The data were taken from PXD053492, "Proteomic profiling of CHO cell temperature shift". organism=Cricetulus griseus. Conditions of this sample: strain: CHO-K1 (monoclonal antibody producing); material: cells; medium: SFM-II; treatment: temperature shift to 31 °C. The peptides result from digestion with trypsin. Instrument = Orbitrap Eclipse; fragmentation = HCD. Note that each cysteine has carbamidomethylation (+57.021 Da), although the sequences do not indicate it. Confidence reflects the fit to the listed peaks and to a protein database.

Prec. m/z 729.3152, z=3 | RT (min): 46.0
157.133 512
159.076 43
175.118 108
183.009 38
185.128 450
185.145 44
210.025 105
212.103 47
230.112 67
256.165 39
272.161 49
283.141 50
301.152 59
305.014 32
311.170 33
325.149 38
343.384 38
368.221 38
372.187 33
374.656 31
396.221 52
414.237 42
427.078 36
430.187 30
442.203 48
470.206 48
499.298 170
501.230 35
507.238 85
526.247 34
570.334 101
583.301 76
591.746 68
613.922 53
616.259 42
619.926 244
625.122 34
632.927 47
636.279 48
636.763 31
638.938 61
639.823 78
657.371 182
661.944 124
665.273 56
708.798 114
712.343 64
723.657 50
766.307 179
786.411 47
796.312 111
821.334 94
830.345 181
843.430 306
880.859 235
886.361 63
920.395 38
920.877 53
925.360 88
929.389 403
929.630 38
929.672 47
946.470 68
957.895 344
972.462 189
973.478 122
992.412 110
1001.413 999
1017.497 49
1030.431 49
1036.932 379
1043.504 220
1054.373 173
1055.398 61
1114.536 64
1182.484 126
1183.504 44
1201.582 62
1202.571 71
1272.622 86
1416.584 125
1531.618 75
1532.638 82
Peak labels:
1001.413 → y17++
157.133 → a2
185.128 → b2
929.389 → y15++
1036.932 → y18++
957.895 → y16++
880.859 → y14++
830.345 → y13++
766.307 → y12++
1054.373 → y8
1182.484 → y9
1416.584 → y11
708.798 → y11++
796.312 → y6
992.412 → y17-H2O++
175.118 → y1
821.334 → y13-H2O++
925.360 → y7
507.238 → y4
1531.618 → y12
591.746 → y9++
230.112 → TQ internal
1114.536 → b11-H2O
638.938 → y16+++
665.273 → y10++
920.877 → y15-NH3++
723.657 → parent-NH3+++
272.161 → b3
636.279 → y5
212.103 → TQ-H2O internal
159.076 → AS internal
920.395 → b16++
311.170 → b4-H2O
Leading candidate: LASGPTQDSFKEECECTAR (0.99)
Monoisotopic mass: 2184.9416 Da; Precursor error: -8.1 ppm; Intensity explained: 60%; Backbone bonds with an ion: 17 of 18; Observed mass: 2184.924 Da